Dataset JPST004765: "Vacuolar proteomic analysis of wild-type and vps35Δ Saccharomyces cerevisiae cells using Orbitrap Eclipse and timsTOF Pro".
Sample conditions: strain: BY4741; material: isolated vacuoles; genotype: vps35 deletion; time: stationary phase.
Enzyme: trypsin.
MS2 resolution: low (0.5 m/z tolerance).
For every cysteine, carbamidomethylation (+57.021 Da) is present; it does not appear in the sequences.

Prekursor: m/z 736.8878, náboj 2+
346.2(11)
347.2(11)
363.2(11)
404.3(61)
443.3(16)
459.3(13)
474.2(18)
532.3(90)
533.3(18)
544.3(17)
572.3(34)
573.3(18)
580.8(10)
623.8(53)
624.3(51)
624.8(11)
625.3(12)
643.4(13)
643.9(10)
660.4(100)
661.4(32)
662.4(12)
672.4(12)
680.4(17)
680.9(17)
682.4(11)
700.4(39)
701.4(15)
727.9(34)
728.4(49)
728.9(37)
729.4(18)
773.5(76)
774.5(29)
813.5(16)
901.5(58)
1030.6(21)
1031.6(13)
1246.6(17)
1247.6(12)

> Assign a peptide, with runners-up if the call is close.
LISEEQLQQGATR
How sure: 99%

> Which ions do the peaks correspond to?
347.2 (y3) | 404.3 (y4) | 443.3 (b4) | 532.3 (y5) | 533.3 (y5 iso1) | 544.3 (a5) | 572.3 (b5) | 623.8 (y11^2) | 643.4 (y6-NH3) | 660.4 (y6) | 661.4 (y6 iso1) | 672.4 (a6) | 680.4 (y12^2) | 682.4 (b6-H2O) | 700.4 (b6) | 701.4 (b6 iso1) | 727.9 (p-H2O^2) | 773.5 (y7) | 774.5 (y7 iso1) | 813.5 (b7) | 901.5 (y8) | 1030.6 (y9) | 1031.6 (y9 iso1) | 1246.6 (y11) | 1247.6 (y11 iso1)

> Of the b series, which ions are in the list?
b4, b5, b6 and b7.

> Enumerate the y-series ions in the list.
y3, y4, y5, y6, y7, y8, y9, y11 and y12.

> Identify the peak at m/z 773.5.
m/z 773.5, ion y7, the last 7 residues (LQQGATR), charge 1+.